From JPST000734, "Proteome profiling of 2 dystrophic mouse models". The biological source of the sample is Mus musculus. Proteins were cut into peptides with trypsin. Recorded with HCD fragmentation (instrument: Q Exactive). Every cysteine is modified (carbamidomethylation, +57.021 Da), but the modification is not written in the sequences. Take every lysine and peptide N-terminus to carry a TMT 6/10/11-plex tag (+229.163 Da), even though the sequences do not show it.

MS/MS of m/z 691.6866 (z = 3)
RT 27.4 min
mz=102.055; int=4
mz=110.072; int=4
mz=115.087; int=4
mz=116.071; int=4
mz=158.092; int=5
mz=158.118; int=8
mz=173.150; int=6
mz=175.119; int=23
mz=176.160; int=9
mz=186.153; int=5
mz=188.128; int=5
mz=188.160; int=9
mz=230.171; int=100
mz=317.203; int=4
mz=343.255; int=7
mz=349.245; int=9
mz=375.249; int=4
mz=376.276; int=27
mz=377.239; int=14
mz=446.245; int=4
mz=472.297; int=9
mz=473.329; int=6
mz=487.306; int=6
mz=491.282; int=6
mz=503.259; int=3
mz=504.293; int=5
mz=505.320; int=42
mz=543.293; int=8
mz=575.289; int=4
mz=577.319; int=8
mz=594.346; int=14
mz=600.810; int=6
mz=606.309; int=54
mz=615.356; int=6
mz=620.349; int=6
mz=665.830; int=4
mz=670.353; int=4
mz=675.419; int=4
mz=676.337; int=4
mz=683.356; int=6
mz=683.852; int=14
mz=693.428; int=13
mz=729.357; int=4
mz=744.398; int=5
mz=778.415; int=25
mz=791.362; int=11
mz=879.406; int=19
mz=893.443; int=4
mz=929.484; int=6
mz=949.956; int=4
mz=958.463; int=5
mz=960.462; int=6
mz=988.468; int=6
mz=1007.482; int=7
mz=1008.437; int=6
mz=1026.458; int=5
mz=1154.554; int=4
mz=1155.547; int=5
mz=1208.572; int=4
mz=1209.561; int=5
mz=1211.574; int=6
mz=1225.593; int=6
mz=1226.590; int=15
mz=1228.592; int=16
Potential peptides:
1. LEE(me)EEDRGQQLQAER | 35%
Observed mass: 2072.038 Da
Explained peaks: 102.055: Imm-E, 158.092: y1-NH3, 175.119: y1, 230.171: tag ion, 343.255: b1, 472.297: b2, 503.259: y4, 543.293: y9^2, 600.810: y10^2, 615.356: b3, 729.357: b10^2, 744.398: b4, 929.484: y8, 988.468: b6